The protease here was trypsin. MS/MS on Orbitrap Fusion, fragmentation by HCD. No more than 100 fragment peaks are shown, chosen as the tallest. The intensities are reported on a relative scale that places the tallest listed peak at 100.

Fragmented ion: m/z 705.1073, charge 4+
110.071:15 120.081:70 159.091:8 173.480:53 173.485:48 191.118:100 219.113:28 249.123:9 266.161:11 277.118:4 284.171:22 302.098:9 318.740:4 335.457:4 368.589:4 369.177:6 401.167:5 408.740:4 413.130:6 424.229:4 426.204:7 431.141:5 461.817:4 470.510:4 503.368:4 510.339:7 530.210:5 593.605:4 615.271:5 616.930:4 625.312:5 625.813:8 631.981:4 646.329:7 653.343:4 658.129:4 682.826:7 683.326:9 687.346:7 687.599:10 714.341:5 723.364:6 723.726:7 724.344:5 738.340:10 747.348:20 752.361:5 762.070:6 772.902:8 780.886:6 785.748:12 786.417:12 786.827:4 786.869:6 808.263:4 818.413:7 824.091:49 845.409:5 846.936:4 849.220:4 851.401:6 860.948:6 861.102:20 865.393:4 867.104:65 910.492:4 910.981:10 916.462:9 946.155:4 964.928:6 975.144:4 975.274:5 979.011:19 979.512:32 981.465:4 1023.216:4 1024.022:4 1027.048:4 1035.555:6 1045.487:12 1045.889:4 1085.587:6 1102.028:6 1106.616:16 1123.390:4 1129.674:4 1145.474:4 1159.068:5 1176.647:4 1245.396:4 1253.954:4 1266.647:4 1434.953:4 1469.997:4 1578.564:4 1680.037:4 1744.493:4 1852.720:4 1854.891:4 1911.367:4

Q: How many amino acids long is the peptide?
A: Length: 25 residues.

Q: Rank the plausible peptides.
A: AFEDADVIHVEDRVDPVGDLDIIHK 99%

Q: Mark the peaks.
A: H immonium (110.071), F immonium (120.081), a2 (191.118), b2 (219.113), int FE-CO (249.123), y2-H2O (266.161), int FE (277.118), y2 (284.171), int DAD (302.098), int DPVG (369.177), int DADV (401.167), int EDAD (431.141), y4 (510.339), y24^4 (687.346), y24^4+i (687.599), y19^3 (723.726), y20^3 (762.070), y21^3 (785.748), y22^3 (824.091), y15^2 (860.948), y23^3 (867.104), y8 (910.492), y17^2 (979.011), y17^2+i (979.512), y18-NH3^2 (1027.048), y18^2 (1035.555), y10 (1106.616)